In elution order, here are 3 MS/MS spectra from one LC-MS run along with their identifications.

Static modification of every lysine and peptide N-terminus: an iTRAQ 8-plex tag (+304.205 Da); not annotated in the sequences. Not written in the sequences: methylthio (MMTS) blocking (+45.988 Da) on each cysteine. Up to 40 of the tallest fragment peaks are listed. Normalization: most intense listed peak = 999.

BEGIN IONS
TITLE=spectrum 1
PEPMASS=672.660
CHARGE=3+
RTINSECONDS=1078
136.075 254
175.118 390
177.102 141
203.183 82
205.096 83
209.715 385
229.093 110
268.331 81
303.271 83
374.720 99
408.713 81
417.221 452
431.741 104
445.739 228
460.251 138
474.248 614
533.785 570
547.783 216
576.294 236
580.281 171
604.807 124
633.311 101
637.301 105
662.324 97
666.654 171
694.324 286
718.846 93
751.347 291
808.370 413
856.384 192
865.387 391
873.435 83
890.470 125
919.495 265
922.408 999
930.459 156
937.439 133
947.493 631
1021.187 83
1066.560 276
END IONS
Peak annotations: 136.075 = Y immonium | 175.118 = y1 | 177.102 = int(GF-CO) | 205.096 = int(GF) | 229.093 = int(GGGG) | 408.713 = b7-NH3^2+ | 417.221 = y4 | 445.739 = b8^2+ | 474.248 = b9^2+ | 547.783 = b10^2+ | 576.294 = b11^2+ | 580.281 = y5 | 604.807 = b12^2+ | 633.311 = b13^2+ | 637.301 = y6 | 666.654 = precursor-H2O^3+ | 694.324 = y7 | 718.846 = b16^2+ | 751.347 = y8 | 808.370 = y9 | 865.387 = y10 | 890.470 = b8 | 919.495 = a9 | 922.408 = y11 | 930.459 = b9-NH3 | 947.493 = b9
Possible identities:
* RSGGGGGGGFGGGGGGYGGQR, secure, 99%
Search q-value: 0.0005
Precursor neutral mass: 2014.958 Da
Order taken from the database: R1-G8, G18-Q20

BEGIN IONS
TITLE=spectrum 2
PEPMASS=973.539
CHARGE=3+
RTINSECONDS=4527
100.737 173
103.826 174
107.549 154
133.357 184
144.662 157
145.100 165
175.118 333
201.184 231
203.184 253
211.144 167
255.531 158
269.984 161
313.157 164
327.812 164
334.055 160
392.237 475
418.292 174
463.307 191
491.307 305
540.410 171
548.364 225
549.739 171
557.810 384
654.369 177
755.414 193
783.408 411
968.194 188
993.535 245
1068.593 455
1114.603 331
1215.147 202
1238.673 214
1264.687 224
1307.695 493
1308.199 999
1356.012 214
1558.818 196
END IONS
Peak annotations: 175.118 = y1 | 392.237 = y7^2+ | 463.307 = a2 | 491.307 = b2 | 557.810 = y10^2+ | 654.369 = b3 | 755.414 = y14-NH3^2+ | 783.408 = b4 | 993.535 = b6 | 1068.593 = y20^2+ | 1114.603 = y10
Possible identities:
* SVYEPLQTGLIAIDSMIPIGRGQR, probable, 90%
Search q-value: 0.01
Precursor neutral mass: 2917.595 Da
Order taken from the database: S1-V2, P5-L6, Q7-D14, S15-I17, P18-Q23

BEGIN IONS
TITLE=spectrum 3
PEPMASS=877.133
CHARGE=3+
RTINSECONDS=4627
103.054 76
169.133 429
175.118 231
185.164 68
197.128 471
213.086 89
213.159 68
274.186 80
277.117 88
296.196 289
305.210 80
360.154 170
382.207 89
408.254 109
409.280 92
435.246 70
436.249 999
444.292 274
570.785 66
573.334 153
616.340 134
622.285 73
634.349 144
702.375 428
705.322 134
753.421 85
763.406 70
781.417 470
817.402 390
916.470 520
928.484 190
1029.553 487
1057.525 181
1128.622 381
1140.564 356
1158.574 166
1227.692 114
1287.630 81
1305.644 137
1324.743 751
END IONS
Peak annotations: 169.133 = int(PV-CO) | 175.118 = y1 | 185.164 = int(VL-CO) | 197.128 = int(PV) | 213.159 = int(VL) | 274.186 = y2 | 277.117 = int(FE) | 296.196 = int(PVV) | 305.210 = intact tag | 408.254 = a1 | 409.280 = int(PVVL) | 436.249 = b1 | 444.292 = y4 | 573.334 = y5 | 616.340 = b3-H2O | 622.285 = int(PTFFE) | 634.349 = b3 | 702.375 = y6 | 753.421 = a4 | 763.406 = b4-H2O | 781.417 = b4 | 817.402 = y7 | 916.470 = y8 | 928.484 = b5 | 1029.553 = y9 | 1057.525 = b6 | 1128.622 = y10 | 1140.564 = b7-H2O | 1158.574 = b7 | 1227.692 = y11 | 1287.630 = b8-H2O | 1305.644 = b8 | 1324.743 = y12
Possible identities:
* MPTFFETFPVVLVDEEGIVR, secure, 99%
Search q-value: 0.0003
Precursor neutral mass: 2628.377 Da
Order taken from the database: P2-T3, G17-I18

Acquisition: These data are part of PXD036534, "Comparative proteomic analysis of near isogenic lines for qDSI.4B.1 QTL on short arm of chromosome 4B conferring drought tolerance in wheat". Origin (species): Triticum aestivum. Sample conditions: strain: near-isogenic line pair qDSI.4B.1-8; material: flag leaf; time: 7 days after anthesis; fraction: 8. Digestion enzyme: trypsin. MS instrument: Q Exactive HF.